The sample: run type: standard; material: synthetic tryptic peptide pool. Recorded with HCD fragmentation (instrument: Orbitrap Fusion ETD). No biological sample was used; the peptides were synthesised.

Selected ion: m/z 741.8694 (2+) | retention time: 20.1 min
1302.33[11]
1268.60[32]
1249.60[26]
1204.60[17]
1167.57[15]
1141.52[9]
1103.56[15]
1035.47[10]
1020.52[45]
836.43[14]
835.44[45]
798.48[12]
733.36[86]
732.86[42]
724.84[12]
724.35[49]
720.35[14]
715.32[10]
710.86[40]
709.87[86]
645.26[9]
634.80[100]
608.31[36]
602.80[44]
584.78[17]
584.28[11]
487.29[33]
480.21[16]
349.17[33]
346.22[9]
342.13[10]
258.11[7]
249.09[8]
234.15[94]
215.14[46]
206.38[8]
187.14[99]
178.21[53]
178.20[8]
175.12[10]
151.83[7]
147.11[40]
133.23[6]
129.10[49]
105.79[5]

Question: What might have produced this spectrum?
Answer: TITM[Oxidation]GQGGIKMDSK - 0.99

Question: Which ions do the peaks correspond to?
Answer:
129.10	y1-H2O
147.11	y1
187.14	a2
215.14	b2
234.15	y2
249.09	TM[Oxidation] internal
349.17	y3
480.21	y4
584.28	y11^2+
602.80	y12-CH4SO^2+
608.31	y5
634.80	y12^2+
709.87	precursor-CH4SO^2+
732.86	precursor-H2O^2+
733.36	precursor-NH3^2+
835.44	y8
836.43	y8 isotope
1020.52	y10
1103.56	y11-CH4SO
1204.60	y12-CH4SO
1249.60	b12
1268.60	y12

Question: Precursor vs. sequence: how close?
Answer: Expected m/z 741.8682; deviation +1.6 ppm.

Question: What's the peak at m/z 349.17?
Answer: For m/z 349.17, the assignment is y3: the last 3 residues (DSK), charge 1+.

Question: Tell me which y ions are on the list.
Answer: y1, y2, y3, y4, y5, y8, y10, y11 and y12.

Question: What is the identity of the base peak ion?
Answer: m/z 634.80, ion y12^2+, the last 12 residues (TMGQGGIKMDSK), charge 2+.